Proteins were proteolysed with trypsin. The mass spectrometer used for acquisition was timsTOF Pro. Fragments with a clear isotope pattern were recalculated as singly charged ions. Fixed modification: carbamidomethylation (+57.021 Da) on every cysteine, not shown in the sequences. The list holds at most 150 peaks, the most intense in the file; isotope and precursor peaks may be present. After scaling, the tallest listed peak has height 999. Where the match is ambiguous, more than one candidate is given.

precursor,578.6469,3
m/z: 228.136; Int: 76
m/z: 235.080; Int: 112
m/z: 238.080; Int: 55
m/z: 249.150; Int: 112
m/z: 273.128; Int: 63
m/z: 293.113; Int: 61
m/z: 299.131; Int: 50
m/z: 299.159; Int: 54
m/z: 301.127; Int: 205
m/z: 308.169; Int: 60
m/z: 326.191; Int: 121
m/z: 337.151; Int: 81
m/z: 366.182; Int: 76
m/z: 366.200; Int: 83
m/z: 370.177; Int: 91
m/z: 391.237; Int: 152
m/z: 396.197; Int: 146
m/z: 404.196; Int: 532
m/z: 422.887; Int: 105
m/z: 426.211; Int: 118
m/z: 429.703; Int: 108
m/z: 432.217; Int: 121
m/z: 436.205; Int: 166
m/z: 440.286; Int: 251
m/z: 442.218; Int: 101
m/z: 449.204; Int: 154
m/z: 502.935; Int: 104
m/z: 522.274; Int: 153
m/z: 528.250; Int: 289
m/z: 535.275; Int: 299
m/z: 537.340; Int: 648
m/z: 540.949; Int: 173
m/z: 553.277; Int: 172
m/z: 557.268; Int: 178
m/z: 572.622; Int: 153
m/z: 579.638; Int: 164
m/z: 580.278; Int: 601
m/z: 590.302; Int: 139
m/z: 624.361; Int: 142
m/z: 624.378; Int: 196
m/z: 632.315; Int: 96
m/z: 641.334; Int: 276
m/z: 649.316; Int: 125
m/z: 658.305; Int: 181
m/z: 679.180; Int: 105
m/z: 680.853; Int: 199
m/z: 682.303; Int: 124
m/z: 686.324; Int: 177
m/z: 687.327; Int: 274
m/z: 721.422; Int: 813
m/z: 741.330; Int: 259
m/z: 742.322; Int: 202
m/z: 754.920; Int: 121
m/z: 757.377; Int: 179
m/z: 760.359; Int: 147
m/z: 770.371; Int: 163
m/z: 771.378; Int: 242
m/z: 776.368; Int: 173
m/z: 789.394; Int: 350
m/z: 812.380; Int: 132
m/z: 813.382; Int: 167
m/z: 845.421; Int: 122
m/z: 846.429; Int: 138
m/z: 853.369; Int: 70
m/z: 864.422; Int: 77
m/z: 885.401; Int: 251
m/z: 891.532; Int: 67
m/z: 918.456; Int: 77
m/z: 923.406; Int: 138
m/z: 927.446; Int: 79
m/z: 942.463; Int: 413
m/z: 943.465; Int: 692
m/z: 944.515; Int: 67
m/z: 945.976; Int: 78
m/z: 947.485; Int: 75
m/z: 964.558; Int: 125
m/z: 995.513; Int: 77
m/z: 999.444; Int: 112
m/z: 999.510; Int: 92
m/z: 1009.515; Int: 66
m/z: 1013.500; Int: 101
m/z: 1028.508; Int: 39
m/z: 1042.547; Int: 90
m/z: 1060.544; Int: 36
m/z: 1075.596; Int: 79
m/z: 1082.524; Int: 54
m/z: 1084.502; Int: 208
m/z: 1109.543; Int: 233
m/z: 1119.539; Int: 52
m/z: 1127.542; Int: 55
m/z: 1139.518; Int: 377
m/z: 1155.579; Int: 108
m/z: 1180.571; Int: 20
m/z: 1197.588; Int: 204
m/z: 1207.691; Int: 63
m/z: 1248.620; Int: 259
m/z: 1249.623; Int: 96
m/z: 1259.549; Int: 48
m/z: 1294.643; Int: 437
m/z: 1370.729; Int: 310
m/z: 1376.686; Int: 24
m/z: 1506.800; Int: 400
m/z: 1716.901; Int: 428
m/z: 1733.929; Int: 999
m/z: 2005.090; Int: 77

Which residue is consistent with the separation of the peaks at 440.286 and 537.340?
The step is 97.054; proline (P) has residue mass 97.053 and matches it.

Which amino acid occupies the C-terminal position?
Lysine, i.e. K.

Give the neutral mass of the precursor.
1732.919 Da, found by subtracting 1.00728 from the m/z and multiplying the difference by 3.

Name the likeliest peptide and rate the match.
LNHYLEDKPSPPPVK
P(correct): 99%

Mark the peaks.
- b2+, 228.136
- y4+, 440.286
- y13+++, 502.935
- b4+, 528.250
- y5+, 537.340
- y14+++, 540.949
- b10-H2O++, 590.302
- y6+, 624.378
- b5+, 641.334
- y7+, 721.422
- b6+, 770.371
- b7+, 885.401
- y9+, 964.558
- b8-H2O+, 995.513
- b8+, 1013.500
- y10-H2O+, 1075.596
- b10-NH3+, 1180.571
- b10+, 1197.588
- b11+, 1294.643
- y13+, 1506.800
- precursor+, 1733.929